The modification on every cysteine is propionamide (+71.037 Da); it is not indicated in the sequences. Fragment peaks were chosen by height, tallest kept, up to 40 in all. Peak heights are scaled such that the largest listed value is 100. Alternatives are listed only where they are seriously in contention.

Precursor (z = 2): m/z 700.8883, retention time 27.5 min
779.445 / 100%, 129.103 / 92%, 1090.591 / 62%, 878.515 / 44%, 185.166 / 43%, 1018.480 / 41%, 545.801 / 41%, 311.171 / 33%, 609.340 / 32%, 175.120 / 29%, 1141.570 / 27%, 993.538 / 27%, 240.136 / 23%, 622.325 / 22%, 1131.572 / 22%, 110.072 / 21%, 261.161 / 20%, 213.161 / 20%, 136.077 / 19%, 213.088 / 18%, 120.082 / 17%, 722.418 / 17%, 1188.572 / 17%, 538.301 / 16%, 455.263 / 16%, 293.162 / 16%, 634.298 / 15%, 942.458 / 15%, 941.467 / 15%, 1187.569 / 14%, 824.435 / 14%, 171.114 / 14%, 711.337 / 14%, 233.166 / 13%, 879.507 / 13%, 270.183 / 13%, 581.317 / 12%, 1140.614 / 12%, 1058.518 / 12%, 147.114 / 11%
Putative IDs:
  (pyro)-QKAPDVGLATVYR	strong
Modifications: cyclisation to pyroglutamate on the N-terminus | Theoretical neutral mass: 1399.7460 Da | Bond coverage: 9 of 12 | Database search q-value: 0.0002 | Neutral mass: 1399.762 Da | Order taken from the database: Q1-K2, T10-Y12
Marked peaks: 136.077 imm. Y, 171.114 int GL, 175.120 y(1)+, 213.088 int PD, 240.136 b(2)+, 270.183 int VGL, 293.162 b(3)-H2O+, 311.171 b(3)+, 538.301 y(4)+, 545.801 y(10)++, 581.317 y(11)++, 609.340 y(5)+, 622.325 b(6)+, 722.418 y(6)+, 779.445 y(7)+, 878.515 y(8)+, 993.538 y(9)+, 1090.591 y(10)+

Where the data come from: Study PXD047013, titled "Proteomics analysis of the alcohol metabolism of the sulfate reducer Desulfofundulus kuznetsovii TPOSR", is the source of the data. Source species: Desulfofundulus sp. TPOSR. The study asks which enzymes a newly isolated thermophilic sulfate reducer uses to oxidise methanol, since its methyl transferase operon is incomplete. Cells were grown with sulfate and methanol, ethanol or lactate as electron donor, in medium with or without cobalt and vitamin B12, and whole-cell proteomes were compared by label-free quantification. Conditions of this sample: strain: TPOSR (DSM 110707); genome: GCF_011393055.1; material: cells; treatment: lactate (20 mM) as electron donor; time: mid-exponential phase. The protease used was trypsin. Spectra were recorded on Orbitrap Exploris 480 using HCD fragmentation.